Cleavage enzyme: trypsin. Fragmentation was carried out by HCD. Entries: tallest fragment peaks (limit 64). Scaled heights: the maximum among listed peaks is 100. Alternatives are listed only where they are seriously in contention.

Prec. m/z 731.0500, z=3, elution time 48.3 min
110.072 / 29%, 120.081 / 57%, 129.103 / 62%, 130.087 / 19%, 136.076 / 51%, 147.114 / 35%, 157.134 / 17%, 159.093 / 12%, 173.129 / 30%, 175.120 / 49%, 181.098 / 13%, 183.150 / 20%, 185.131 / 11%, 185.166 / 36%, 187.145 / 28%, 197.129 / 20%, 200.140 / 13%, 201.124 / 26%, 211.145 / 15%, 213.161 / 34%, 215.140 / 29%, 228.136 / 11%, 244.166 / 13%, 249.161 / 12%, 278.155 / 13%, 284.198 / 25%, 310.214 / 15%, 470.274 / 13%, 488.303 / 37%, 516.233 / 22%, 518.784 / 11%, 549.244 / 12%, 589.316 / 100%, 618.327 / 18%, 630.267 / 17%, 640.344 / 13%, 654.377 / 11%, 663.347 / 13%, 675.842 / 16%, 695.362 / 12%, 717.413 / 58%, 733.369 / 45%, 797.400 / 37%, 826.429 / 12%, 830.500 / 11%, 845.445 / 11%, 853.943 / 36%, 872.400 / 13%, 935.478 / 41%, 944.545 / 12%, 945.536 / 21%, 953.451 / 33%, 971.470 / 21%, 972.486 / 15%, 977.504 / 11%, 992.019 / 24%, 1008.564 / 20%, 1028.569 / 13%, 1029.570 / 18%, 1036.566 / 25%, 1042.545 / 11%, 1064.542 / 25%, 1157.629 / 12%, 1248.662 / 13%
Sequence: FTHYPPEVIAPLWHENLK
ID confidence: 90%
Modified residues: none
Molecular formula: C106H151N25O26
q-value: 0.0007
Observed mass: 2190.128 Da
Peak annotations: {"y1+ +K": 147.114, "y5+": 640.344, "y6+ +W": 826.429, "y8+ +PL": 1036.566, "y8++": 518.784, "b4+": 549.244, "b7+ +PPE": 872.400, "b8+ +V": 971.470, "y1-H2O+": 129.103, "y1-NH3+": 130.087, "b8-H2O+": 953.451, "imm H": 110.072, "imm F": 120.081, "imm Y": 136.076, "imm W": 159.093}
Likely interfering peptide: LVAISNSISFANPK, 2+, precursor 730.91. Ions: b2+ 213.161, y2+ 244.166, b3+ 284.198, y6+ 663.347, y9+ 977.504, y10+ 1064.542, y12+ 1248.662